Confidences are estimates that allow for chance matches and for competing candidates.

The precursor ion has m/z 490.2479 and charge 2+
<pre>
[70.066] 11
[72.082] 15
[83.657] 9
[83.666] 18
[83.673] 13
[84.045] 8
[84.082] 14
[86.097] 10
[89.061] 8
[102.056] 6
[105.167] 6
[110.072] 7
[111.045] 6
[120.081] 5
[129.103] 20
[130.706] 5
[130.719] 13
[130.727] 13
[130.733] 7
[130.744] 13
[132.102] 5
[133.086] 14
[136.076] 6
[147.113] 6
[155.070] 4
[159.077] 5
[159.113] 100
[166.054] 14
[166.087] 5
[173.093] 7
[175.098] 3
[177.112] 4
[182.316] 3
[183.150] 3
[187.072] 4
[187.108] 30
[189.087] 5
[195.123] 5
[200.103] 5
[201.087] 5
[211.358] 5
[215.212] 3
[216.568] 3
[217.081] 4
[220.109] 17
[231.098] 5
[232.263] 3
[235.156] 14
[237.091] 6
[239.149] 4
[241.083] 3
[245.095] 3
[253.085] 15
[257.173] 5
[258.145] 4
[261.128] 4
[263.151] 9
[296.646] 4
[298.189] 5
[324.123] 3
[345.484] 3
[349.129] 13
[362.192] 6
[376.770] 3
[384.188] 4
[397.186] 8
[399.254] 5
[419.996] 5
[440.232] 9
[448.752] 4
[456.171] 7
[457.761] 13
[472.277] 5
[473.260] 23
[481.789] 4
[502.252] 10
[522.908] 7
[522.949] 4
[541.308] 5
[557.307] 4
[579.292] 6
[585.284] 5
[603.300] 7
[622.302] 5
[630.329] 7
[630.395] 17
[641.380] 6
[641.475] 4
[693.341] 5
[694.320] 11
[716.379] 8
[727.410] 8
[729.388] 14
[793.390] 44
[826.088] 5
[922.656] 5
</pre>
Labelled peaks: 166.054 [y1 +M[Oxidation]]; 253.085 [y2 +S]; 324.123 [y3 +A]; 579.292 [y5 +RV]; 694.320 [y6 +D]; 793.390 [y7 +V]; 187.108 [b2 +SV]; 557.307 [b5 +VDR]; 727.410 [b7 +VA]; 102.056 [y1-CH4SO]; 189.087 [y2-CH4SO]; 729.388 [y7-CH4SO]; 159.113 [a2]; 258.145 [internal-VAS]; 72.082 [imm V]
Rank 1: SVVDRVASM[Oxidation], secure
Calculated mass: 978.4804 Da
Share of listed intensity explained: 33%
Bonds covered: 7 of 8
From protein: Perilipin-3 (PLIN3, O60664)
Taxon: Homo sapiens

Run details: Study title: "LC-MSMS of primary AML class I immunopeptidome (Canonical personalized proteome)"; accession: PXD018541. Species: Homo sapiens. Conditions of this sample: material: xenograft tumor from NSG mouse; clinical group: acute myeloid leukemia; extract: MHC class I peptides. Proteolytic digestion was not part of the sample preparation. What were the spectra measured on? Q Exactive HF.